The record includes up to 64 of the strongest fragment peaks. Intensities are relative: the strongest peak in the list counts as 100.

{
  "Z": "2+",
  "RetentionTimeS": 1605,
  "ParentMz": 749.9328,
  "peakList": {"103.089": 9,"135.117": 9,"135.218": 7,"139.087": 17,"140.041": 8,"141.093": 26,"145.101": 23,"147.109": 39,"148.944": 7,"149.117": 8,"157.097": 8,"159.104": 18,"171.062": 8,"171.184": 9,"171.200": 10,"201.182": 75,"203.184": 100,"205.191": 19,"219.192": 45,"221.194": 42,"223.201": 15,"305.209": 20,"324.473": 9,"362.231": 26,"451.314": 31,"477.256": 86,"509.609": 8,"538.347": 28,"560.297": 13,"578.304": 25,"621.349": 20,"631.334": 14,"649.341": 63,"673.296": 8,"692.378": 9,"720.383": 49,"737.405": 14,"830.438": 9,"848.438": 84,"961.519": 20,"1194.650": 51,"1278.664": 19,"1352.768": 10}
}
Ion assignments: [(451.31, "y1 +K[+304.2054]"), (538.35, "y2 +S"), (362.23, "b1 +[+304.2054]-G"), (477.26, "b2 +D"), (578.30, "b3 +T"), (649.34, "b4 +A"), (720.38, "b5 +A"), (848.44, "b6 +Q"), (961.52, "b7 +L"), (560.30, "b3-H2O"), (631.33, "b4-H2O"), (621.35, "a4"), (305.21, "whole tag")]
Suggested sequence: [+304.2054]-GDTAAQLSK[+304.2054]
Chance of being right: 99%
Modified residues: an iTRAQ 8-plex tag on the N-terminus and an iTRAQ 8-plex tag on K9
Theoretical neutral mass: 1497.8612 Da
Share of listed intensity explained: 43%
Cleavages seen: 8 of 8
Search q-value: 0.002
Order not shown by the fragments: none

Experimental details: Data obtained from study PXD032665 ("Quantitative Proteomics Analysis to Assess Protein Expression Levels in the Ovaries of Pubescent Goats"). The sample was sourced from Capra hircus. Recorded for this sample: strain: Anhui white goat; material: ovary; itraq mix: prepubertal and pubertal ovaries. The peptides result from digestion with trypsin. Acquisition was done on Q Exactive HF.